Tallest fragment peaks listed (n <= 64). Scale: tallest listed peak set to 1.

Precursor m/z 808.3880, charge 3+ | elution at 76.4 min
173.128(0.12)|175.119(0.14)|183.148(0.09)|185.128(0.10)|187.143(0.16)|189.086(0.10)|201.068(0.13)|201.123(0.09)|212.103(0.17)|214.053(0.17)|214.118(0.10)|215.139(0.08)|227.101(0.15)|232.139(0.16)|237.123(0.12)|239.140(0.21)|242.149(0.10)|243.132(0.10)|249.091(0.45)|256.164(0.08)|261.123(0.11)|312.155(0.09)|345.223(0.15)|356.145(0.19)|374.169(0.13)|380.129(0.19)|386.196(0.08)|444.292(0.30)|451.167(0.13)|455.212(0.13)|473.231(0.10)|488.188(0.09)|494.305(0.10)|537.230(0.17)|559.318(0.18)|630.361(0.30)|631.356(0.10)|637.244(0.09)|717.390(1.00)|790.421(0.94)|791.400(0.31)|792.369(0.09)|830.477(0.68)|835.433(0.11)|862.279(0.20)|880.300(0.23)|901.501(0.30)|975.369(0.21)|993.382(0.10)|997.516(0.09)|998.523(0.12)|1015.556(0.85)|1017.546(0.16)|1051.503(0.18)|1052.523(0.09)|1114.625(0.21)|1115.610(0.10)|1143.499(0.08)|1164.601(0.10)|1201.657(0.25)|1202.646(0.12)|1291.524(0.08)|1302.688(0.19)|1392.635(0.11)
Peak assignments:
y1 +R 175.119
y2 +G 232.139
y3 +L 345.223
y4 +V 444.292
y5 +D 559.318
y6 +A 630.361
y7 +S 717.390
y8 +L 830.477
y9 +A 901.501
y10 +N 1015.556
y11 +V 1114.625
y12 +S 1201.657
y13 +T 1302.688
b2 +TM[+15.9949] 249.091
b3 +M 380.129
b4 +A 451.167
b8 880.300
b9 +I 993.382
y10-NH3 998.523
y17-H2O²⁺ 835.433
b8-H2O 862.279
b9-H2O 975.369
b12-H2O 1291.524
SI-CO internal 173.128
AL internal 185.128
TS internal 189.086
SI internal 201.123
VN internal 214.118
IQ internal 242.149
Matches:
1) TM[+15.9949]MAC[+125.0477]GGSIQTSVNALSADVLGR (confidence 0.85)
Protein match: T-complex protein 1 subunit eta (CCT7, Q99832) | Protein positions: 322-344 | Observed mass: 2422.142 Da

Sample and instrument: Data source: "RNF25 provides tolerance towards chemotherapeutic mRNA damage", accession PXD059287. The sample originates from Homo sapiens. Recorded for this sample: strain: HAP1; material: cells; dose: 5 µM; time: 4 hours; extract: diGly (ubiquitin remnant) peptide enrichment. The digest was prepared with trypsin. Recorded with HCD fragmentation (instrument: Q Exactive Plus).